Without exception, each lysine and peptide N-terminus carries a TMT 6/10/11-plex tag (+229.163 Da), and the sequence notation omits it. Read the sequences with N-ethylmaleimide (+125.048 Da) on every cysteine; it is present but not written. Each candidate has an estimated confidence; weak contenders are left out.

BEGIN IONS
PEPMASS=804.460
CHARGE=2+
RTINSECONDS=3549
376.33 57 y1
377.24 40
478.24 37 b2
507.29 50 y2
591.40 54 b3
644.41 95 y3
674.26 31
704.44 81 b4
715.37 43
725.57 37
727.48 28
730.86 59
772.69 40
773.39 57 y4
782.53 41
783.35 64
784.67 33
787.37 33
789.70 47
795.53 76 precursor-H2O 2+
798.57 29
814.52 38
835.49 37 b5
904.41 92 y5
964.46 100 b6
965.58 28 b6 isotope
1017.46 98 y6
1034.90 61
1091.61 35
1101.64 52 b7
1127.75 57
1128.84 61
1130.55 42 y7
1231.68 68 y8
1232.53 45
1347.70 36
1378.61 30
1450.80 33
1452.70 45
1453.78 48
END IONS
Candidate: FTIIMEHMK
Reliability: 0.99
Theoretical neutral mass: 1606.8981 Da | Source protein: Macrophage scavenger receptor types I and II (Msr1, P30204) | Taxon: Mus musculus | Observed mass: 1606.905 Da | Order not fixed by the main ion series: none

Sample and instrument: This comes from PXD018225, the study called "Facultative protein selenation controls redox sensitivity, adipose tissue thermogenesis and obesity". The sample comes from Mus musculus. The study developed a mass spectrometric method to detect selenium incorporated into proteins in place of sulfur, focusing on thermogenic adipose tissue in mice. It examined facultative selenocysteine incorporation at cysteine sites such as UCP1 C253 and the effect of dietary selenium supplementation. Digestion enzyme: trypsin. Recorded with CID fragmentation (instrument: LTQ Orbitrap Velos). Expect fragment mass errors of up to 0.5 m/z.